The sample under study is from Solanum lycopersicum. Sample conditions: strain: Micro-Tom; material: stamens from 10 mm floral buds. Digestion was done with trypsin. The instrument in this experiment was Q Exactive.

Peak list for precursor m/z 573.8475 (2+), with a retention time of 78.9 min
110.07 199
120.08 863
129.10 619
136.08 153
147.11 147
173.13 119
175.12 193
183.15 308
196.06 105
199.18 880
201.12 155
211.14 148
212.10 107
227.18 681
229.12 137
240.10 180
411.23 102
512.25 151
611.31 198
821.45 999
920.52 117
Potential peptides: {"LLVPLVSSYR": "secure, 99%"}
PTMs: none
Molecular formula: C54H91N13O14
Monoisotopic mass: 1145.6808 Da
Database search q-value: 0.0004
From protein: Annexin (AN34, O81536)
Protein's organism: Solanum lycopersicum
Order not fixed by the main ion series: P4-L5, S7-Y9
Identified fragments:
136.08: Imm-Y
175.12: y1
183.15: internal PL-28
199.18: a2
211.14: internal PL
227.18: b2
411.23: y7(2+)
512.25: y4
611.31: y5
821.45: y7
920.52: y8